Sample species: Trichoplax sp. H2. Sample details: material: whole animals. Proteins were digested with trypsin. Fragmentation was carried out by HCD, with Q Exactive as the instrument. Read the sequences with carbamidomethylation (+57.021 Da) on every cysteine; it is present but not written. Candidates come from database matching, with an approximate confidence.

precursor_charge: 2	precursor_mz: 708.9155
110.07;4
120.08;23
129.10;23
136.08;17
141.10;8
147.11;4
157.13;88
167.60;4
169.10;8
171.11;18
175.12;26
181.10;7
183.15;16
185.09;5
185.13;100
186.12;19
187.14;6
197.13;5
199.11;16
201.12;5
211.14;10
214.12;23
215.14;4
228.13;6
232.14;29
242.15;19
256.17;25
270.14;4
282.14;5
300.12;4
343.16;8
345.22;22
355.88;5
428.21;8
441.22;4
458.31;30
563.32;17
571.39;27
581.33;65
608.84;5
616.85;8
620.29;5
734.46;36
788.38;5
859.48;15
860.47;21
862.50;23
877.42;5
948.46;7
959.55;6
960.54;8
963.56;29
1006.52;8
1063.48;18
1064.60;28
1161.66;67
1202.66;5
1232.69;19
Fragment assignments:
b2+ 185.13
a2+ 157.13
y10+ 1161.66
y10++ 581.33
y6+ 734.46
y4+ 458.31
y8+ 963.56
y2+ 232.14
y9+ 1064.60
y5+ 571.39
y1+ 175.12
b3+ 256.17
y7+ 862.50
y3+ 345.22
y11+ 1232.69
internal IG 171.11
Y immonium 136.08
internal PT 199.11
internal AP-CO 141.10
internal AP 169.10
internal PTTQ 428.21
y11++ 616.85
internal PT-H2O 181.10
internal APT 270.14
Interpretation: AIAPTTQYLIIGR, secure
Modified residues: none | Chemical formula: C65H109N17O18 | Explained intensity: 68% | Bond coverage: 11 of 12 | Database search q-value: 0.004 | Protein: Uncharacterized protein (TRIADDRAFT_63461, B3RIV0) | Observed mass: 1415.816 Da | Residues the ladder does not order: A1-I2